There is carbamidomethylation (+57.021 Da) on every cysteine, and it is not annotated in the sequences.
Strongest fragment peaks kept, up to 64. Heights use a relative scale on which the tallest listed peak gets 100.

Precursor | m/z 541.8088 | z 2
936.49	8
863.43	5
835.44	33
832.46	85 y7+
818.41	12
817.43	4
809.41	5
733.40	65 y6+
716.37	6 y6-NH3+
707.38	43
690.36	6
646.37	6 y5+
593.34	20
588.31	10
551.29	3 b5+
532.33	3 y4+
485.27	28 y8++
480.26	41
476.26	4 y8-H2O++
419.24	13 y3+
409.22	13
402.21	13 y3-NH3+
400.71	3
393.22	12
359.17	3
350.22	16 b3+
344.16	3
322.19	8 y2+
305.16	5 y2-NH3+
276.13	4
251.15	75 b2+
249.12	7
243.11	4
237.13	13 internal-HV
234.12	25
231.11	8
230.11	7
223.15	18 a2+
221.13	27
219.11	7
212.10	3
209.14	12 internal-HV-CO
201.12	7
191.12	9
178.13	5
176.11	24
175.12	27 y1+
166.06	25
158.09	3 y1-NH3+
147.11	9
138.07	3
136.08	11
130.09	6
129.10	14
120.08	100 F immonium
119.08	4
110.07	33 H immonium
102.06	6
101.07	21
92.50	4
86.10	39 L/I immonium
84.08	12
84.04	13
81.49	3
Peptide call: LHVSNIPFR (very strong)
Elemental formula: C50H79N15O12
Error: -0.2 ppm
Matched intensity: 54%
Bond coverage: 8 of 8
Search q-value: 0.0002
Probable co-eluting peptide: FTQNLSAFR (2+, m/z 542.28): b2+ (249.12), y3+ (393.22), y4+ (480.26), y5+ (593.34), y6+ (707.38), y7+ (835.44), y8+ (936.49)

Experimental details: Sample source (organism): Mus musculus. Sample details: material: whole brain; genotype: wild type (Grb2 fl/fl control). For digestion, trypsin was used. Note that the data were acquired on Q Exactive Plus with HCD fragmentation.